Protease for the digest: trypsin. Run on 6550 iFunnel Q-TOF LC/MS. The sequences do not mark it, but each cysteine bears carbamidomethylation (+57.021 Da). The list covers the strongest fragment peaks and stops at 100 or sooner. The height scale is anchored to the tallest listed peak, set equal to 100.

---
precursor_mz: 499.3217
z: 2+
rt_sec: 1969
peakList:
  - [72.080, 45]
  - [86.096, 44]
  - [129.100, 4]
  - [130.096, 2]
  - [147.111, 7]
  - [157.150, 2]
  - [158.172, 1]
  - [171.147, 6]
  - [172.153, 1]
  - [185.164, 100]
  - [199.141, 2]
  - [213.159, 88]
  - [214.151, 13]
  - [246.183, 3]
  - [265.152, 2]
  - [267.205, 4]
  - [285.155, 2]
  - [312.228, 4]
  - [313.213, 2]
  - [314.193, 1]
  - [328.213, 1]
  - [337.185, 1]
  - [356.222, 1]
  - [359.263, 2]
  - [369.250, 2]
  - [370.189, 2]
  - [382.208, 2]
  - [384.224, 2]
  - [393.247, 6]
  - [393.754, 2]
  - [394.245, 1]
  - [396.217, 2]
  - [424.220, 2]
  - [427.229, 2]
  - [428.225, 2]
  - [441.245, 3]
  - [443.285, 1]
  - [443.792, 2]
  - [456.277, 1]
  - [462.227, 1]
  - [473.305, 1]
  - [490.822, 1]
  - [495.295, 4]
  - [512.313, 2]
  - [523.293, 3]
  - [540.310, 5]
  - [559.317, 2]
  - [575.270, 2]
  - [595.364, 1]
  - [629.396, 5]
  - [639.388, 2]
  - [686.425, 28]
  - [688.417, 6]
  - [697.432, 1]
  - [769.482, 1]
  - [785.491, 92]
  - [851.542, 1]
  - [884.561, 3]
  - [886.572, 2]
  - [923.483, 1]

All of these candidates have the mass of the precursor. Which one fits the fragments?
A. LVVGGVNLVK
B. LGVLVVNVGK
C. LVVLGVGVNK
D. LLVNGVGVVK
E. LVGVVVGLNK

Option A: LVVGGVNLVK.

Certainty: 99%
Identified fragments: 185.164 (a2); 785.491 (y8); 213.159 (b2); 72.080 (immonium V); 86.096 (immonium L/I); 686.425 (y7); 147.111 (y1); 393.247 (y8²⁺); 629.396 (y6); 312.228 (b3); 884.561 (y9); 246.183 (y2); 369.250 (b4); 359.263 (y3); 639.388 (b7); 384.224 (internal GVNL); 456.277 (y4-NH3); 851.542 (b9); 473.305 (y4)